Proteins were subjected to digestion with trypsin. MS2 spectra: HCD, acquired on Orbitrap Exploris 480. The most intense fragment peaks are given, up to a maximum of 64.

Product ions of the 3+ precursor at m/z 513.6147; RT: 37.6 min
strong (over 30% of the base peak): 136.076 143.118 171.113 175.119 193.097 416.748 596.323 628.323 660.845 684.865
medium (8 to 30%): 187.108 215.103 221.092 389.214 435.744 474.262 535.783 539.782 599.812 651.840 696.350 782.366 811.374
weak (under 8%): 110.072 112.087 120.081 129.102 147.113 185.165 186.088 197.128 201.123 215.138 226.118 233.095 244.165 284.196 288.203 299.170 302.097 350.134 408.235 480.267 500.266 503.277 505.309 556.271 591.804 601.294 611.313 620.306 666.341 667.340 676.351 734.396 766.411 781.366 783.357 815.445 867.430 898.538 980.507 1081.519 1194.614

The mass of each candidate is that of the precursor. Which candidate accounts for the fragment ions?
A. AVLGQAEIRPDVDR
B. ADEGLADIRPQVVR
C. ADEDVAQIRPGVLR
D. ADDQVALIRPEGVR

A
Number of matched b and y ions: 12 for A, 2 for B, 4 for C and 3 for D.

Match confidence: 99%
Annotated peaks: 175.119 is y1; 389.214 is y3; 601.294 is y5; 435.744 is y7++; 500.266 is y8++; 535.783 is y9++; 599.812 is y10++; 628.323 is y11++; 684.865 is y12++; 734.396 is y13++; 171.113 is b2; 284.196 is b3; 676.351 is y12-NH3++; 143.118 is a2; 186.088 is internal-GQ; 187.108 is internal-DV-CO; 215.103 is internal-DV; 299.170 is internal-LGQ; 112.087 is imm. R-NH3